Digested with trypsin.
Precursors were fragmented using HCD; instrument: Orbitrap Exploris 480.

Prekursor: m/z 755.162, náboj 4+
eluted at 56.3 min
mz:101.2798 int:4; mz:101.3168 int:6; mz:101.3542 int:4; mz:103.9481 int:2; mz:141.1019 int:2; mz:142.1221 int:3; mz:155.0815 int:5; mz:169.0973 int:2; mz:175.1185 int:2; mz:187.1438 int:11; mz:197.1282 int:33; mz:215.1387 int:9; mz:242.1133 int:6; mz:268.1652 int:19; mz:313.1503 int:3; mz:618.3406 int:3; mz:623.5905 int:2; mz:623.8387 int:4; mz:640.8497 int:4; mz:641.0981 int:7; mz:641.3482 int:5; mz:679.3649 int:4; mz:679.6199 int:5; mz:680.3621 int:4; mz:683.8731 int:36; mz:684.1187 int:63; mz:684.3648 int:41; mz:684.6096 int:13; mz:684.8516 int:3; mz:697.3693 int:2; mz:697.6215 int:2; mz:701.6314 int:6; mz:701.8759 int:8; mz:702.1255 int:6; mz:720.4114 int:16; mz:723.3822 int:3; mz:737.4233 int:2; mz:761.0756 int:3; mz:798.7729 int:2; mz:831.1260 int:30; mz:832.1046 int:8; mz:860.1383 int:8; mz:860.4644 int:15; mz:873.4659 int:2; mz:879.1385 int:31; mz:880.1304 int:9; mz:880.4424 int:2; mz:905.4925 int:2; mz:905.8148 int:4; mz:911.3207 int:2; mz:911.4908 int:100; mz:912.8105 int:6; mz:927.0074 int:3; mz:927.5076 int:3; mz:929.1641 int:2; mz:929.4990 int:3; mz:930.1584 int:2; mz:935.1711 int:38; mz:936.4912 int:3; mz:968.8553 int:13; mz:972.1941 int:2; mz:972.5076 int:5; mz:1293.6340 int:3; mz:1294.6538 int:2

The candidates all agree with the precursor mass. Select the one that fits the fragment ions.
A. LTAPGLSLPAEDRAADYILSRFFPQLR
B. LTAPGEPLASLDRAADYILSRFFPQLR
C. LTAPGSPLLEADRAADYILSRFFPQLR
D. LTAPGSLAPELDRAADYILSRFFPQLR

Choice C (LTAPGSPLLEADRAADYILSRFFPQLR).

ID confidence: high
Explained peaks:
141.1019 → AP-28 internal
155.0815 → PG internal
169.0973 → AP internal
175.1185 → y1
187.1438 → a2
197.1282 → b2-18
215.1387 → b2
242.1133 → PGS internal
268.1652 → b3-18
313.1503 → APGS internal
618.3406 → y15^3
680.3621 → y17^3
683.8731 → y24^4
684.1187 → y24^4 iso1
684.3648 → y24^4 iso2
684.6096 → y24^4 iso3
701.6314 → y25^4
701.8759 → y25^4 iso1
702.1255 → y25^4 iso2
720.4114 → y11^2
723.3822 → y18^3
737.4233 → b8
761.0756 → y19^3
798.7729 → y20^3
831.1260 → y21^3
860.1383 → y22^3
879.1385 → y23^3
911.4908 → y24^3
927.0074 → y15^2
927.5076 → y15^2 iso1
935.1711 → y25^3
968.8553 → y26^3